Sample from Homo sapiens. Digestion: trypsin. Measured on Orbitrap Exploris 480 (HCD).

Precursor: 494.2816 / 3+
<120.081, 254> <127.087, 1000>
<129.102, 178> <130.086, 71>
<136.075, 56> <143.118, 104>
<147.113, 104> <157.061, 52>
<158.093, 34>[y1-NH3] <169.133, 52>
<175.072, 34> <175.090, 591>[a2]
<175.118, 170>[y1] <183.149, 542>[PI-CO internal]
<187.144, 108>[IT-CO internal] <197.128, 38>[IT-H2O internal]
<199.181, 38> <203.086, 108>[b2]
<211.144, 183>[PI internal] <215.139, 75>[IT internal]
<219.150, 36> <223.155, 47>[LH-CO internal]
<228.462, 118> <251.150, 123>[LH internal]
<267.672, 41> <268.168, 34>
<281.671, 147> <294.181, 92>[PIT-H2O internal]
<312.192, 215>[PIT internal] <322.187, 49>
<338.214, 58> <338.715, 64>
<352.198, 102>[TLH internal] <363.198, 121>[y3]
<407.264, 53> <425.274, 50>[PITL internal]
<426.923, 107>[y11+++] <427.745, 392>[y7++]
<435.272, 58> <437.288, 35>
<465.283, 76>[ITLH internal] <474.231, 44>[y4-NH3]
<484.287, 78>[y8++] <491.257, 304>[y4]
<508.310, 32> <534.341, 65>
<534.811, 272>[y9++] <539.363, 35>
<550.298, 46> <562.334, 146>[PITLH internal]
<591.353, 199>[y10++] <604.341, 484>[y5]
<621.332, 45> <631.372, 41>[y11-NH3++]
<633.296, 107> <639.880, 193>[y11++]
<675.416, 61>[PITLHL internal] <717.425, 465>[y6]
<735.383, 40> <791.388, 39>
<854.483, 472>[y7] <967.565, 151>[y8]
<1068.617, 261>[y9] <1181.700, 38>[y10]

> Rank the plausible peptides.
AMPITLHLLQSTR (prob. 0.99)